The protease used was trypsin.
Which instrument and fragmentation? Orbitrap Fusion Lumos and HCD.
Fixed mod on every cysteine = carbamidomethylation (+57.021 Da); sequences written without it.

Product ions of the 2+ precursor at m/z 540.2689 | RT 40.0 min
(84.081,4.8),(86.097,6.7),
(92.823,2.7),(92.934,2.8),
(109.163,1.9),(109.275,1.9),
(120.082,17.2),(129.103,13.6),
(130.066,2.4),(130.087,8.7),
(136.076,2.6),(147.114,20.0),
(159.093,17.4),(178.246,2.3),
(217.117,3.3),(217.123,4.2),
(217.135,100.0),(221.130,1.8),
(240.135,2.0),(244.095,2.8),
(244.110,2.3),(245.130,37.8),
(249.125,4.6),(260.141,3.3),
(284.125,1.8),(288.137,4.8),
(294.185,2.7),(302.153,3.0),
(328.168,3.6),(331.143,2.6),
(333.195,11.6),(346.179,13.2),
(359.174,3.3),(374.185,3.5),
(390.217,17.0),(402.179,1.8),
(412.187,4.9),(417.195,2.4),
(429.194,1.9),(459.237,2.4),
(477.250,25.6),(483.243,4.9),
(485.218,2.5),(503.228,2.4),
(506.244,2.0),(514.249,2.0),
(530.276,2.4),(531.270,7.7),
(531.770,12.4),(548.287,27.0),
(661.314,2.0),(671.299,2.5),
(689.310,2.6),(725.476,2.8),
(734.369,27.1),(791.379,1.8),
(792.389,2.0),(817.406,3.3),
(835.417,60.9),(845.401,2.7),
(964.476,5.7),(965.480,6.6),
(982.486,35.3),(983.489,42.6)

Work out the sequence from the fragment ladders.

Precursor m/z = 540.2689, charge = 2+, neutral mass = 1078.523 Da.

y series from the C-terminal end, starting value H2O + H+ (19.018):
y1 147.114: +128.096 = K
y2 333.195: +186.081 = W
y3 390.217: +57.022 = G
y4 477.250: +87.033 = S
y5 548.287: +71.037 = A
y6 734.369: +186.082 = W
y7 835.417: +101.048 = T
y8 982.486: +147.069 = F
Last y ion to whole peptide (MH+): 97.04 = P

b ladder, read from the N-terminal end, beginning with a proton (1.007):
b2 245.130: +244.123 = a gap (could be F + P, or L/I + M, in either order)
b3 346.179: +101.049 = T

The assignment is PFTWASGWK, and calculation gives its mass as 1078.524 Da.

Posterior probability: 0.99
Interpreted peaks: 147.114 [y1] | 333.195 [y2] | 390.217 [y3] | 477.250 [y4] | 548.287 [y5] | 734.369 [y6] | 835.417 [y7] | 982.486 [y8] | 245.130 [b2] | 346.179 [b3] | 129.103 [y1-H2O] | 130.087 [y1-NH3] | 459.237 [y4-H2O] | 530.276 [y5-H2O] | 359.174 [y6-NH3++] | 817.406 [y7-H2O] | 964.476 [y8-H2O] | 328.168 [b3-H2O] | 514.249 [b4-H2O] | 217.135 [a2] | 531.270 [p-H2O++] | 221.130 [int FT-CO] | 244.110 [int GW] | 249.125 [int FT] | 260.141 [int TW-CO] | 288.137 [int TW] | 331.143 [int SGW] | 402.179 [int WASG] | 506.244 [int FTWA] | 84.081 [imm K-NH3] | 120.082 [imm F] | 159.093 [imm W] | 965.480 [y8-H2O isotope] | 983.489 [y8 isotope]